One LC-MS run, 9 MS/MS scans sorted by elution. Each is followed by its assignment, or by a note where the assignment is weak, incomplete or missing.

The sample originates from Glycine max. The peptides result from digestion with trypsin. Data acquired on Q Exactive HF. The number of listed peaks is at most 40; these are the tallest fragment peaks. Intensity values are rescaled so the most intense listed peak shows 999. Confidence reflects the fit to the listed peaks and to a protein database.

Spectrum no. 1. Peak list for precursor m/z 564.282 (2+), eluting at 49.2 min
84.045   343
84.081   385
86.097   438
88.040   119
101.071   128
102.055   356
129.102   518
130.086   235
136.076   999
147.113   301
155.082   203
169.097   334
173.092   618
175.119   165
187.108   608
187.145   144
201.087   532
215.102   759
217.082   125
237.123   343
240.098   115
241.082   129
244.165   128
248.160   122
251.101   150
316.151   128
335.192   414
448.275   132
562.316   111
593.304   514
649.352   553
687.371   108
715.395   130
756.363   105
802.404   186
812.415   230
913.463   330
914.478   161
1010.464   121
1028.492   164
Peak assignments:
ion	m/z
y1 +K	147.113
y2 +T	248.160
y3 +S	335.192
y4 +I	448.275
y5 +N	562.316
y6 +S	649.352
y7 +Y	812.415
y8 +T	913.463
y9 +D	1028.492
b2 +VD	215.102
b3 +T	316.151
y1-H2O	129.102
y1-NH3	130.086
a2	187.108
internal DT	217.082
internal YS	251.101
K-NH3 immonium	84.081
L/I immonium	86.097
D immonium	88.040
Y immonium	136.076
Candidate: VDTYSNISTK [confident, 99%]
Modifications: none; Bond coverage: 9 of 9

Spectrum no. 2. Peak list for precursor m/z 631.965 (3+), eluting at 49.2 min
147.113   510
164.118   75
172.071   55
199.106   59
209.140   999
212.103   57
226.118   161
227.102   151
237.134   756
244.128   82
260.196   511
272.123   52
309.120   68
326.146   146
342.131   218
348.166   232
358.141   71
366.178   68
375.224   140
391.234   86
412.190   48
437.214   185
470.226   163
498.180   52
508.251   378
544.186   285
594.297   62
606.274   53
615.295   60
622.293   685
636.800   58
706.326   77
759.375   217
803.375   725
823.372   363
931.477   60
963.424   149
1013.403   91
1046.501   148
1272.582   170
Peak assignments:
ion	m/z
y1 +K	147.113
y2 +L	260.196
y3 +D	375.224
y6 +SED	706.326
y7 +P	803.375
y8 +K	931.477
y9 +D	1046.501
y11++ +PE	636.800
b2 +HV	237.134
b3 +E	366.178
b4 +A	437.214
b5 +A	508.251
b6 +N	622.293
b9 +PED	963.424
b3-H2O	348.166
a2	209.140
a6	594.297
internal PE-CO	199.106
internal NP	212.103
internal PE	227.102
internal DK	244.128
internal EAA	272.123
internal PED	342.131
internal PEDK	470.226
internal PSEDD	544.186
Candidate: HVEAANPEDKPSEDDLK [confident, 99%]
Modifications: none; Bond coverage: 12 of 16

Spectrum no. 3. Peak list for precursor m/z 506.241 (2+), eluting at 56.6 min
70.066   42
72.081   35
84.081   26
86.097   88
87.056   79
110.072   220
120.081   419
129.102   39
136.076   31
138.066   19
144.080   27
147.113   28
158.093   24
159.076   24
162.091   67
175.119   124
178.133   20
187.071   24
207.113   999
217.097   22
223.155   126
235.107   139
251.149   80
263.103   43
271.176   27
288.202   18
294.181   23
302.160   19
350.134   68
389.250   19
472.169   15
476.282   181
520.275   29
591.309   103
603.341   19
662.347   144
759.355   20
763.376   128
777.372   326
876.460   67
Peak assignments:
ion	m/z
y1 +R	175.119
y2 +I	288.202
y3 +T	389.250
y4 +S	476.282
y5 +D	591.309
y6 +A	662.347
y7 +D	777.372
b2 +SF	235.107
b3 +D	350.134
y1-NH3	158.093
y2-NH3	271.176
y7-H2O	759.355
b2-H2O	217.097
a2	207.113
internal DA-CO	159.076
internal DA	187.071
internal FD	263.103
L/I immonium	86.097
F immonium	120.081
Candidate: SFDADSTIR [confident, 99%]
Modifications: none; Bond coverage: 7 of 8; Protein's organism: Glycine max

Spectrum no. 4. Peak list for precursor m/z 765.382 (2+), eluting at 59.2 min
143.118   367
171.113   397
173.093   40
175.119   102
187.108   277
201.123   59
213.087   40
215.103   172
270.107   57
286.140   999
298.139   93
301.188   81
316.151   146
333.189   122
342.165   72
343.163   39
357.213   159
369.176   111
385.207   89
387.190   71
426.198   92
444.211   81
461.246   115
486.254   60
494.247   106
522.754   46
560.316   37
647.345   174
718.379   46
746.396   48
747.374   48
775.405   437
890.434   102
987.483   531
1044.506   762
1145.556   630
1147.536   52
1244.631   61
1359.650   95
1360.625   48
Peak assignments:
ion	m/z
y1 +R	175.119
y3 +GT	333.189
y4 +Q	461.246
y5 +V	560.316
y6 +S	647.345
y7 +A	718.379
y8 +G	775.405
y9 +D	890.434
y10 +P	987.483
y10++	494.247
y11 +G	1044.506
y11++	522.754
y12 +T	1145.556
y13 +V	1244.631
y14 +D	1359.650
b2 +AV	171.113
b3 +D	286.140
b4 +V	385.207
b5 +T	486.254
a2	143.118
a4	357.213
internal SV	187.108
internal VT	201.123
internal PD	213.087
internal VD	215.103
internal GPD	270.107
internal DVT-H2O	298.139
internal DVT	316.151
Candidate: AVDVTGPDGASVQGTR [confident, 99%]
Modifications: none; Bond coverage: 13 of 15

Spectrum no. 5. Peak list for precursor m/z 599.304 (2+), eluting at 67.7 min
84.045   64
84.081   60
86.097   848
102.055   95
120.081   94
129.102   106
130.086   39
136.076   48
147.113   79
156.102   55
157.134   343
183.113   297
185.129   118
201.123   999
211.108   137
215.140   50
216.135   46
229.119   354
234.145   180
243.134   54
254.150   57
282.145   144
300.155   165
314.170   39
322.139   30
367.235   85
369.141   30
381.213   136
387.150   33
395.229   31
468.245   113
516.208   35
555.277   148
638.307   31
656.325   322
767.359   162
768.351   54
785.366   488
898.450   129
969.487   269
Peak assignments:
ion	m/z
y1 +K	147.113
y2 +S	234.145
y3 +F	381.213
y4 +S	468.245
y5 +S	555.277
y6 +T	656.325
y7 +E	785.366
y8 +I	898.450
y9 +A	969.487
b2 +EV	229.119
b3 +A	300.155
y1-H2O	129.102
y1-NH3	130.086
y2-H2O	216.135
y6-H2O	638.307
y7-H2O	767.359
b2-H2O	211.108
b3-H2O	282.145
b4-H2O	395.229
a1	102.055
a2	201.123
internal AI-CO	157.134
internal AI	185.129
internal IE-CO	215.140
internal IE	243.134
internal AIE	314.170
internal SSF	322.139
E-H2O immonium	84.045
K-NH3 immonium	84.081
L/I immonium	86.097
F immonium	120.081
Candidate: EVAIETSSFSK [confident, 99%]
Modifications: none; Bond coverage: 9 of 10

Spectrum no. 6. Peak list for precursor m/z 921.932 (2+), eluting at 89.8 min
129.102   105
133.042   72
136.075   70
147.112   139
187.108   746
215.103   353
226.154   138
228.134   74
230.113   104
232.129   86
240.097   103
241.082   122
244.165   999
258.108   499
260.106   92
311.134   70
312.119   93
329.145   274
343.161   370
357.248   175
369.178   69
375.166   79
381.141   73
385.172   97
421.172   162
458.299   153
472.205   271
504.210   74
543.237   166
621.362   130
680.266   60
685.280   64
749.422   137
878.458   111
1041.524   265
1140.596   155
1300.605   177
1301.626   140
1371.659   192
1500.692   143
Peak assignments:
ion	m/z
y1 +K	147.112
y2 +P	244.165
y3 +L	357.248
y4 +T	458.299
y5 +Y	621.362
y6 +Q	749.422
y7 +E	878.458
y8 +Y	1041.524
y9 +V	1140.596
y10 +C[Carbamidomethyl]	1300.605
y11 +A	1371.659
y12 +E	1500.692
b2 +DV	215.103
b3 +Q	343.161
b4 +E	472.205
b5 +A	543.237
y1-H2O	129.102
y2-H2O	226.154
a2	187.108
internal VQ	228.134
internal QE-CO	230.113
internal QE-H2O	240.097
internal QE	258.108
internal C[Carbamidomethyl]V	260.106
internal QEA-H2O	311.134
internal QEA	329.145
internal YEQ	421.172
C(cam) immonium	133.042
Y immonium	136.075
Candidate: DVQEAC[Carbamidomethyl]VYEQYTLPK [tentative, 50%] / DVQEAC[Carbamidomethyl]VYEQYTIPK [tentative, 50%]

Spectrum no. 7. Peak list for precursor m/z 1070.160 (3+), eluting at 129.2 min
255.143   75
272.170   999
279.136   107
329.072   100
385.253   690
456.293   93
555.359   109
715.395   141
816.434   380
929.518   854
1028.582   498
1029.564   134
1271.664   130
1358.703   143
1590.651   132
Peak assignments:
ion	m/z
y2 +PR	272.170
y3 +L	385.253
y4 +A	456.293
y5 +V	555.359
y6 +C[Carbamidomethyl]	715.395
y7 +T	816.434
y8 +L	929.518
y9 +V	1028.582
y12 +SGW	1358.703
y2-NH3	255.143
Candidate: GDVDQSDGSFLDDEQIESGWVLTC[Carbamidomethyl]VALPR [fairly confident, 90%]
Modifications: carbamidomethylation on C24; Bond coverage: 9 of 28; Protein's organism: Glycine max

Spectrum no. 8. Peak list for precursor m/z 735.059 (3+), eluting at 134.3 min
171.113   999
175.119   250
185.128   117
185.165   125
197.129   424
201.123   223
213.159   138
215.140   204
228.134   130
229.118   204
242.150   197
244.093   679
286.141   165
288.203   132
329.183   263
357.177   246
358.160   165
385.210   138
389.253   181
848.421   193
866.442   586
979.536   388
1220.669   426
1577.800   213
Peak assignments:
ion	m/z
y3 +NKK	389.253
y7	866.442
y8 +I	979.536
y10 +QL	1220.669
y13 +EEV	1577.800
b2 +GI	171.113
b3 +A	242.150
y7-H2O	848.421
internal IA	185.128
internal LV-CO	185.165
internal DL-CO	201.123
internal LV	213.159
internal VQ	228.134
internal DL	229.118
internal AGD	244.093
internal GDL	286.141
internal EVQ	357.177
internal VEE	358.160
internal GDLV	385.210
Candidate: GIAGDLVEEVQLIDNFTNKK [fairly confident, 90%]
Modifications: none; Bond coverage: 7 of 19

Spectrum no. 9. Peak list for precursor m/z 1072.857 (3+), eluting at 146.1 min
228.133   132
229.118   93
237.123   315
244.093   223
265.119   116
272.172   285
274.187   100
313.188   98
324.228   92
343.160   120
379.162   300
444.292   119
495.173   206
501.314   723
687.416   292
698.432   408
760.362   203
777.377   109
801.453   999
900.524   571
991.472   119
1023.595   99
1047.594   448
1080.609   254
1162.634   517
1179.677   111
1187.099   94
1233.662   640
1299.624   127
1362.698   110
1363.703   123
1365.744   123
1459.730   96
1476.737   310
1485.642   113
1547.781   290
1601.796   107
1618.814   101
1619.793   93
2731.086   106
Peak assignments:
ion	m/z
y2 +VR	274.187
y4 +GL	444.292
y5 +G	501.314
y7 +SV	687.416
y8 +N	801.453
y9 +V	900.524
y10 +F	1047.594
y11 +D	1162.634
y12 +A	1233.662
y13 +E	1362.698
y14 +N	1476.737
y15 +A	1547.781
y16 +A	1618.814
b2 +TY	265.119
b3 +N	379.162
b7	777.377
b9 +DV	991.472
b13	1485.642
y14-NH3	1459.730
y16-NH3	1601.796
a2	237.123
internal NL	228.133
internal LD	229.118
internal NE	244.093
internal NLD	343.160
internal SYED	495.173
y13 isotope	1363.703
Candidate: TYNLDGIDVSYEDIAANEADFVNSVGGLVR [fairly confident, 90%]
Modifications: none; Bond coverage: 18 of 29; Protein's organism: Glycine max